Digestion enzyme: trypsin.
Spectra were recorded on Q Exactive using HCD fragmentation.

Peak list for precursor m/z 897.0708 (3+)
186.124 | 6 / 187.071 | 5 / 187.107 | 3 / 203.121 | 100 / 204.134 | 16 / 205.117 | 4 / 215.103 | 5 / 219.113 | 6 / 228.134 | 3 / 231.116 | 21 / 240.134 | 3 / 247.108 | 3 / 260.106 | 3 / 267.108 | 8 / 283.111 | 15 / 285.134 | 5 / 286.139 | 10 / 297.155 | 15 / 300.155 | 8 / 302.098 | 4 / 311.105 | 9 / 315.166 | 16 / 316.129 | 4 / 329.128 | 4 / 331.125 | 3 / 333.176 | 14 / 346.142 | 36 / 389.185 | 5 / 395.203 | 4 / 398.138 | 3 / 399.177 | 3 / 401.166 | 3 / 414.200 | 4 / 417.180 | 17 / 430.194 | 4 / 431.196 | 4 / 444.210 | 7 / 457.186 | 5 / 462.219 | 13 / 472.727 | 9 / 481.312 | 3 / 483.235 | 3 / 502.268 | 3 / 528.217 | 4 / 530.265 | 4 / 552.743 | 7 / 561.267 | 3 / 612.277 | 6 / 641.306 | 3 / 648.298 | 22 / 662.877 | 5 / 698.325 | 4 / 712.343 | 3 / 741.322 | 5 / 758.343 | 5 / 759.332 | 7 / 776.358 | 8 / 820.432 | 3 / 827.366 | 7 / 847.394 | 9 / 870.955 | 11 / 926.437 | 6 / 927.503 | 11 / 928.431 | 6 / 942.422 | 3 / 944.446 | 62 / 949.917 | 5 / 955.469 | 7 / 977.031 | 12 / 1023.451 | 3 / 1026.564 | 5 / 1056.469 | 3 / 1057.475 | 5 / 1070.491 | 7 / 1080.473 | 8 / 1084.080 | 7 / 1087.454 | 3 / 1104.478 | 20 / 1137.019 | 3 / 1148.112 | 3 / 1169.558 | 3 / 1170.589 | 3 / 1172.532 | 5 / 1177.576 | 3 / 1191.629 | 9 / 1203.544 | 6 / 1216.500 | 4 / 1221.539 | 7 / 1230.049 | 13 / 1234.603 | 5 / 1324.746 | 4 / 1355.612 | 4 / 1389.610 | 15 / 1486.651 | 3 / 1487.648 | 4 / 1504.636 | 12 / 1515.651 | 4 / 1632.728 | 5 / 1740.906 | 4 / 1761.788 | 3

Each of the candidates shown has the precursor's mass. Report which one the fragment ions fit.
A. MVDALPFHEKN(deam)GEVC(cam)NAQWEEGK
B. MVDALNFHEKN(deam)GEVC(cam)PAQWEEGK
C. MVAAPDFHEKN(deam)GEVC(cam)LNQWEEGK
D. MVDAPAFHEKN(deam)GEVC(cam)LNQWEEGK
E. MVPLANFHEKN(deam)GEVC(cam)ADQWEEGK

B

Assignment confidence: confident
Ions assigned:
y_2-H2O 186.124
internal-DA 187.071
y_2-NH3 187.107
a_2 203.121
y_2 204.134
internal-VD 215.103
internal-LN 228.134
b_2 231.116
internal-VC(cam) 260.106
internal-HE 267.108
internal-FH 285.134
internal-VDA 286.139
internal-PAQ 297.155
internal-DAL 300.155
internal-N(deam)GE 302.098
y_3-H2O 315.166
internal-WE 316.129
internal-C(cam)PA 329.128
y_3 333.176
b_3 346.142
a_4 389.185
internal-HEK 395.203
internal-NFH 399.177
internal-N(deam)GEV 401.166
internal-DALN 414.200
b_4 417.180
internal-EKN(deam)G 430.194
y_4-H2O 444.210
internal-C(cam)PAQ 457.186
y_4 462.219
y_8 2+ 472.727
internal-PAQW 483.235
a_5 502.268
internal-NFHE 528.217
b_5 530.265
y_9 2+ 552.743
internal-PAQWE 612.277
y_5 648.298
internal-PAQWEE 741.322
y_6-H2O 758.343
y_6-NH3 759.332
y_6 776.358
y_7 847.394
y_8-H2O 926.437
b_8 928.431
y_8 944.446
y_16 2+ 949.917
y_17 2+ 1023.451
b_9 1057.475
y_18 2+ 1080.473
y_9-NH3 1087.454
y_9 1104.478
y_19 2+ 1137.019
y_20 2+ 1172.532
y_10 1203.544
y_21-NH3 2+ 1221.539
y_21 2+ 1230.049
y_12 1389.610
b_13 1486.651
b_13 M+1 1487.648
y_13 1504.636
y_14 1632.728
y_15 1761.788